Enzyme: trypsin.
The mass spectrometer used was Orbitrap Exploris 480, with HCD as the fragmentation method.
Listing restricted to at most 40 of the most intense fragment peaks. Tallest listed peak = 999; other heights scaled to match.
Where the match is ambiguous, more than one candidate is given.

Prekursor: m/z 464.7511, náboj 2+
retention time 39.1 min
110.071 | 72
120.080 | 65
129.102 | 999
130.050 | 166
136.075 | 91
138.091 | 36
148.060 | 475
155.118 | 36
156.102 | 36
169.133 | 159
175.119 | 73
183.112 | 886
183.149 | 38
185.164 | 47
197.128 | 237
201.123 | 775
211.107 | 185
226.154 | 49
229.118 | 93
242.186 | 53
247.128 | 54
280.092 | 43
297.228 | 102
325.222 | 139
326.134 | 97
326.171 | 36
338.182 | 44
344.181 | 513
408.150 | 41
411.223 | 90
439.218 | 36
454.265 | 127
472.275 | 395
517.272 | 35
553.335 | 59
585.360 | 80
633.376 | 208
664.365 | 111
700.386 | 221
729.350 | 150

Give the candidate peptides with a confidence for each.
EVDIKPVE
Assignment confidence: 99%
Competing matches: -

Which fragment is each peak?
148.060 [y1], 247.128 [y2], 344.181 [y3], 472.275 [y4], 585.360 [y5], 700.386 [y6], 229.118 [b2], 130.050 [y1-H2O], 326.171 [y3-H2O], 454.265 [y4-H2O], 211.107 [b2-H2O], 326.134 [b3-H2O], 439.218 [b4-H2O], 664.365 [b6-H2O], 201.123 [a2], 169.133 [internal PV-CO], 197.128 [internal PV], 226.154 [internal KP], 242.186 [internal IK], 325.222 [internal KPV]

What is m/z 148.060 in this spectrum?
What appears at m/z 148.060 is y1, namely the last residue (E), charge 1+.